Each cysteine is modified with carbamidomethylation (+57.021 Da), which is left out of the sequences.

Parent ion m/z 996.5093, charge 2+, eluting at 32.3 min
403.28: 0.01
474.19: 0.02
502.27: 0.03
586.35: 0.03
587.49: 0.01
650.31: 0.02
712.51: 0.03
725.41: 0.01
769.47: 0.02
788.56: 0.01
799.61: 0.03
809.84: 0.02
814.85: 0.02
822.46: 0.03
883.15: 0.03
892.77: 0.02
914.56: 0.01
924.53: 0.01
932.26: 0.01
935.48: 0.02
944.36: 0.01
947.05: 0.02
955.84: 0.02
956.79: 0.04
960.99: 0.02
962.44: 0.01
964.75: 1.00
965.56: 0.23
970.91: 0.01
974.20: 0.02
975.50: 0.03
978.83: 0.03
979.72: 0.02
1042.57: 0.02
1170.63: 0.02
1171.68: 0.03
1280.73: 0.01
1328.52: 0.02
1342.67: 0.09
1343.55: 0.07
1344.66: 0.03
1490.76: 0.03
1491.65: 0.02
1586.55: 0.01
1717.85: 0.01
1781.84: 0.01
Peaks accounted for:
1342.67  b(12)
1343.55  b(12) isotope
502.27  b(4)
1490.76  y(13)
712.51  b(6)
799.61  b(7)
822.46  y(7)
1170.63  b(10)
1042.57  b(9)
650.31  y(5)
1491.65  y(13) isotope
403.28  b(3)
Rank 1: VRFVPISGWQGDNM(+15.99)IEK - fairly high, 90%
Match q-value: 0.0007
Neutral mass: 1991.004 Da
Order not fixed by the main ion series: V1-F3, P5-I6, G8-W9, G11-D12, N13-K17

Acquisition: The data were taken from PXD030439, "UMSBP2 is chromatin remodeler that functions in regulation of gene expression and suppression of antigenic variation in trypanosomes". Derived from Trypanosoma brucei. Protease: trypsin. The spectra come from LTQ Orbitrap, and fragmentation was by CID. MS2 resolution: low (0.5 m/z tolerance).